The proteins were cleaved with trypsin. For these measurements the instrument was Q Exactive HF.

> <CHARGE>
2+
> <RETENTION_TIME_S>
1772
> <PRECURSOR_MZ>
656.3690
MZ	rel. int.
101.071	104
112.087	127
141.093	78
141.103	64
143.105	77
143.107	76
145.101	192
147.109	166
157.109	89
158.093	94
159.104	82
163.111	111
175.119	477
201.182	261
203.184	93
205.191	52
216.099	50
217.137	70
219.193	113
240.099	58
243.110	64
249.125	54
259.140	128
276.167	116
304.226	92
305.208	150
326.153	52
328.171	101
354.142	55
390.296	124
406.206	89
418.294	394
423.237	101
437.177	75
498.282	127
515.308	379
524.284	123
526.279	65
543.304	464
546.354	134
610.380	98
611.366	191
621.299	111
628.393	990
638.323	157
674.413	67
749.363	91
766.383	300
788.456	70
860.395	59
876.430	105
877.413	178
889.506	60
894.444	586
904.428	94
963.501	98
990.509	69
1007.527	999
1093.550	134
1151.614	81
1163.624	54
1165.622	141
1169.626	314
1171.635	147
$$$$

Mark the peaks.
m/z 101.071: Q immonium
m/z 112.087: R-17 immonium
m/z 157.109: y1-18
m/z 158.093: y1-17
m/z 175.119: y1
m/z 259.140: y2-17
m/z 276.167: y2
m/z 390.296: a1
m/z 406.206: y3-17
m/z 418.294: b1
m/z 423.237: y3
m/z 524.284: y4
m/z 546.354: b2
m/z 621.299: y5-17
m/z 638.323: y5
m/z 674.413: b3
m/z 749.363: y6-17
m/z 766.383: y6
m/z 788.456: b4
m/z 876.430: y7-18
m/z 877.413: y7-17
m/z 889.506: b5
m/z 894.444: y7

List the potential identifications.
(+304.21)-IQQNTFTR
Match confidence: 99%
Next best: -

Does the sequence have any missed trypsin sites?
Missed cleavages: none.